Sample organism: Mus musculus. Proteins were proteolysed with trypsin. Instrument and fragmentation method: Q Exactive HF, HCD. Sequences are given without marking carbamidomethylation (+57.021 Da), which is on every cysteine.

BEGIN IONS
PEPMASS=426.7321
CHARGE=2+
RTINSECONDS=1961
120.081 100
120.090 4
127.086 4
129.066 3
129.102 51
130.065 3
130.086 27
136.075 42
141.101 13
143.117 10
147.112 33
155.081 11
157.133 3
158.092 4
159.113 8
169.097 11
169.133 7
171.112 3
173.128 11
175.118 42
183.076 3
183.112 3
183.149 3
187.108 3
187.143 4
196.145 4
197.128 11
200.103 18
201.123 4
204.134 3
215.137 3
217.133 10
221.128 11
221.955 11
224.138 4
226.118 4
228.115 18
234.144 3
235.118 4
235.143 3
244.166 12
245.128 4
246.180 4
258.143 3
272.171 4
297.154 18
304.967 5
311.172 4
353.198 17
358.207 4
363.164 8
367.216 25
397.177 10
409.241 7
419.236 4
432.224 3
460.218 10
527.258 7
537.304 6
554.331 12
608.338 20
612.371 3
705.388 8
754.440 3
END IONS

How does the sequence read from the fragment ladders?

The neutral mass calculated from the precursor m/z 426.7321 and charge 2+ is 851.450 Da.

y series read C-terminus first; origin at water plus a proton (19.018):
y1 147.112: +128.094 = K
y2 246.180: +99.068 = V
y3 409.241: +163.061 = Y
y4 537.304: +128.063 = Q
y5 608.338: +71.034 = A
y6 705.388: +97.050 = P
From the end of the y ladder to the whole peptide (MH+): 147.07 = F

Matched to FPAQYVK, 851.454 Da calc.

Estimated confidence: 99%
Fragment ions: {"147.11": "y1", "246.18": "y2", "409.24": "y3", "537.30": "y4", "608.34": "y5", "705.39": "y6", "353.20": "y6++", "245.13": "b2", "129.10": "y1-H2O", "130.09": "y1-NH3", "217.13": "a2", "297.15": "internal-PAQ", "363.16": "internal-AQY", "460.22": "internal-PAQY", "120.08": "imm. F", "136.08": "imm. Y"}